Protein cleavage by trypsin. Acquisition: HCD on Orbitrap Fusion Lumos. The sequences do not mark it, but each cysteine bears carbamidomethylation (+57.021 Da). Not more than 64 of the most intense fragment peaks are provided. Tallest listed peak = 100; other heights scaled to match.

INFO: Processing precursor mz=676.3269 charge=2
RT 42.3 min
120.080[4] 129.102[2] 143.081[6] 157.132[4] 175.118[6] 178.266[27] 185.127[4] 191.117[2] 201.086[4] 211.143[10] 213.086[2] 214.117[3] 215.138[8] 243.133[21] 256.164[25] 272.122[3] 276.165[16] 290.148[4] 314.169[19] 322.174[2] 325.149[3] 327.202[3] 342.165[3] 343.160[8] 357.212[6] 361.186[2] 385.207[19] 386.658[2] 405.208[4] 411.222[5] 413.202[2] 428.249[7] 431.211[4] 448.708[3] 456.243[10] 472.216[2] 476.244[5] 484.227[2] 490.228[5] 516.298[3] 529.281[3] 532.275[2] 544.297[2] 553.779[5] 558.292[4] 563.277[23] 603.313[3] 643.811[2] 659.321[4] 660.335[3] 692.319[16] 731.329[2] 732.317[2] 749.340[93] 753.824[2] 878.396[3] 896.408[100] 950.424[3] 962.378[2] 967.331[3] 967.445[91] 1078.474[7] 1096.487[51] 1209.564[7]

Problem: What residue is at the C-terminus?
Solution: Residue: arginine (R).

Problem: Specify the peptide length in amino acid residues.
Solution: 13 residues long.

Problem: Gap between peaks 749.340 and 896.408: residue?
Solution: Gap of 147.068 observed, consistent with residue mass 147.068 for phenylalanine (F).

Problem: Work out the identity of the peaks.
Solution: {"F immonium": 120.080, "b_2": 143.081, "internal AL-CO": 157.132, "y_1": 175.118, "internal AL": 185.127, "internal EA": 201.086, "internal LE-CO": 215.138, "internal LE": 243.133, "b_3": 256.164, "y_2": 276.165, "internal ALE": 314.169, "a_4": 357.212, "b_4": 385.207, "y_3": 405.208, "a_5": 428.249, "y_8 2+": 448.708, "b_5": 456.243, "y_4": 476.244, "y_9 2+": 484.227, "y_5": 563.277, "b_6": 603.313, "b_7": 660.335, "y_6": 692.319, "y_7-H2O": 731.329, "y_7-NH3": 732.317, "y_7": 749.340, "y_8-H2O": 878.396, "y_8": 896.408, "y_9-NH3": 950.424, "y_9": 967.445, "y_10-H2O": 1078.474, "y_10": 1096.487, "y_11": 1209.564}

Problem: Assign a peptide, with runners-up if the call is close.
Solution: AALEAFGESAETR
Match confidence: 99%
Other candidates: none

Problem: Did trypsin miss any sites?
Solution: It has none.

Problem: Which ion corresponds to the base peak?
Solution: The annotation at m/z 896.408 is y_8, which stands for the last 8 residues (FGESAETR), charge 1+.

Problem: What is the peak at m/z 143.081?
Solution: m/z 143.081, ion b_2, the first 2 residues (AA), charge 1+.

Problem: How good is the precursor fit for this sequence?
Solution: The m/z calculates to 676.3281, so the error is -1.7 ppm.